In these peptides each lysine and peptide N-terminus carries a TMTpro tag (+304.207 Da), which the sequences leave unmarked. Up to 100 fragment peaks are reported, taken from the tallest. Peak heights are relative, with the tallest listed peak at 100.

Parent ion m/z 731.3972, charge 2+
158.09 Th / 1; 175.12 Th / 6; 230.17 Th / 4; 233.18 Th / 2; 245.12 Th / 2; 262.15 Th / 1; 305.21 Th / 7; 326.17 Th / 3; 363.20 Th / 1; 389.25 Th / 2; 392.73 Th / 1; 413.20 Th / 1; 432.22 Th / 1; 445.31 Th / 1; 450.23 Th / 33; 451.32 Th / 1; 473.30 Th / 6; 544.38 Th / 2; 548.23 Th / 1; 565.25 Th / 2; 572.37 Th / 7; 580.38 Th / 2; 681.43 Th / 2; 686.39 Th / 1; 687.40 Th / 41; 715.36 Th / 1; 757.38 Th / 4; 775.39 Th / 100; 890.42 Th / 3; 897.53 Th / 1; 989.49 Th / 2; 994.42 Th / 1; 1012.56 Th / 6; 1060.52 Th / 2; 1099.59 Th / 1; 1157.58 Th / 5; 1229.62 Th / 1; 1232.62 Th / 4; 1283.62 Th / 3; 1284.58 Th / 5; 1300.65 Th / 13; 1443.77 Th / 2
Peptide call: PAVDPLDSTSR
Estimated confidence: confident
Modified residues: only the fixed ones | Elemental formula: C56[13C]7H105N15[15N]2O22 | Calculated mass: 1460.7796 Da | From protein: ATP synthase F(1) complex catalytic subunit beta, mitochondrial (Atp5f1b, P56480) | Position in protein: 396-406 | Organism: Mus musculus | Peptide ends: one end was not made by the enzyme
What each peak is: [(158.09, "y1-NH3"), (175.12, "y1"), (245.12, "y2-NH3"), (262.15, "y2"), (305.21, "tag ion"), (326.17, "int. DPL"), (363.20, "y3"), (413.20, "int. PLDS"), (432.22, "y4-H2O"), (445.31, "a2"), (450.23, "y4"), (473.30, "b2"), (544.38, "a3"), (548.23, "y5-NH3"), (565.25, "y5"), (572.37, "b3"), (687.40, "b4"), (757.38, "y7-H2O"), (775.39, "y7"), (890.42, "y8"), (897.53, "b6"), (989.49, "y9"), (1012.56, "b7"), (1060.52, "y10"), (1099.59, "b8")]

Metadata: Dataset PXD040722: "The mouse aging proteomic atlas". The sample material stems from Mus musculus. The digestion used trypsin. Spectra were acquired on Orbitrap Fusion Lumos.